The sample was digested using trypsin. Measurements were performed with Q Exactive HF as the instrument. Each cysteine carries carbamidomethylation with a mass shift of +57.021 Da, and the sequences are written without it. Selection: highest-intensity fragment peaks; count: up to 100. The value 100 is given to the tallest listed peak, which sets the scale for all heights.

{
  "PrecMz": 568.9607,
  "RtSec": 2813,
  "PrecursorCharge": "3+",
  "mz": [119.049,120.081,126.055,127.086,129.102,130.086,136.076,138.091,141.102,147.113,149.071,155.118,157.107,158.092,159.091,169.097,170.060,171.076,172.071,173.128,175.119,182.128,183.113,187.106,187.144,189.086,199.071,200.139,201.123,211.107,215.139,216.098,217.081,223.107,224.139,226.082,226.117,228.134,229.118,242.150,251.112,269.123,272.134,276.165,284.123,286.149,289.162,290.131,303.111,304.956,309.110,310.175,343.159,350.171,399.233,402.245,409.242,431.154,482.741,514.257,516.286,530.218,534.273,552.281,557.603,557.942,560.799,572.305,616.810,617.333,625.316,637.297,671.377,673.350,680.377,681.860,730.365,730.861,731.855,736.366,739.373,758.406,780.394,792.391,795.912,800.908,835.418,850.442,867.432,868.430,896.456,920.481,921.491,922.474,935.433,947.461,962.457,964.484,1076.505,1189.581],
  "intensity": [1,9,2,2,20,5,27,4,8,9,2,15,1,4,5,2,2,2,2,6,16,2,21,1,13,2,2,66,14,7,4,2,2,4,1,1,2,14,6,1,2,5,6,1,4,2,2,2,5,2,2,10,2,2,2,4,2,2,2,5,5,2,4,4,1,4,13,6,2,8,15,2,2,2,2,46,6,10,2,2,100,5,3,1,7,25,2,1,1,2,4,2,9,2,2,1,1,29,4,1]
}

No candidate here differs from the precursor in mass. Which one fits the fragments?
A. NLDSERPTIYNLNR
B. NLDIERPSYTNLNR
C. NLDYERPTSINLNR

B, which is NLDIERPSYTNLNR.

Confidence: 99%
Identified fragments: 739.373 [y12 2+] | 200.139 [a2] | 681.860 [y11 2+] | 964.484 [y8] | 136.076 [imm. Y] | 175.119 [y1] | 625.316 [y10 2+] | 201.123 [int LD-CO] | 228.134 [b2] | 560.799 [y9 2+] | 730.861 [y12-NH3 2+] | 617.333 [y5] | 211.107 [b2-NH3] | 795.912 [y13 2+] | 229.118 [int LD] | 272.134 [y2-NH3] | 730.365 [y12-H2O 2+] | 516.286 [y4] | 514.257 [int DIER] | 402.245 [y3] | 552.281 [y9-NH3 2+] | 158.092 [y1-NH3] | 780.394 [y6] | 343.159 [b3] | 289.162 [y2] | 673.350 [y11-NH3 2+] | 399.233 [int IER] | 616.810 [y10-NH3 2+] | 482.741 [y8 2+] | 216.098 [int TN] | 286.149 [int ER] | 867.432 [y7] | 1189.581 [b10] | 947.461 [y8-NH3] | 157.107 [y1-H2O]